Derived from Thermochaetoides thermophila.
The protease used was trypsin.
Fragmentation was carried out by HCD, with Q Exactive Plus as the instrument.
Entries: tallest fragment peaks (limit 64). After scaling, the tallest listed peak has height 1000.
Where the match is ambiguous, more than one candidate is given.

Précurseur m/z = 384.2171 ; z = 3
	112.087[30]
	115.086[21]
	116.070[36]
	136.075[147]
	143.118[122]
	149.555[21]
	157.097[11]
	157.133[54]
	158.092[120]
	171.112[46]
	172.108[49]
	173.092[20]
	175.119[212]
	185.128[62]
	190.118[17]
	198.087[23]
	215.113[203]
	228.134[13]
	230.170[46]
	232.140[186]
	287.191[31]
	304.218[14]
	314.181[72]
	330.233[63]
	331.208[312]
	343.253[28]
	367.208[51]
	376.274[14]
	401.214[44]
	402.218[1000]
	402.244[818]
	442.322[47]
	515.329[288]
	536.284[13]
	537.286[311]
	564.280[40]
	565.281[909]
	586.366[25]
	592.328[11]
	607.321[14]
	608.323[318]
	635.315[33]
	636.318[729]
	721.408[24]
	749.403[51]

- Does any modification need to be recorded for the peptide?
  Yes, report a TMT 6/10/11-plex tag on the N-terminus.

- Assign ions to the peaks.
  y1 +R 175.119, y2 +G 232.140, y3 +V 331.208, y4 +A 402.244, y5 +I 515.329, y6 +A 586.366, b1 +(tmt)-G 287.191, b2 +D 402.218, b3 +Y 565.281, b4 +A 636.318, b5 +I 749.403, y1-NH3 158.092, y2-NH3 215.113, y3-NH3 314.181, a3 537.286, a4 608.323, a5 721.408, internal-AV-CO 143.118, internal-VG 157.097, internal-AI-CO 157.133, internal-AV 171.112, internal-AI 185.128, internal-AVG 228.134, immonium R-NH3 112.087, immonium Y 136.075, intact tag 230.170

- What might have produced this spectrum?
  1. (tmt)-GDYAIAVGR (prob. 99%)

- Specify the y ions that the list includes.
  y1, y2, y3, y4, y5 and y6.

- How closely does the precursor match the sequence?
  theoretical_mz=384.2188; error=-4.4 ppm.

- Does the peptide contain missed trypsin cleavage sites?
  None present.

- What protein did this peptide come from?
  Nucleoside diphosphate kinase (CTHT_0064950, G0SG41, Chaetomium thermophilum), residues 106 to 114.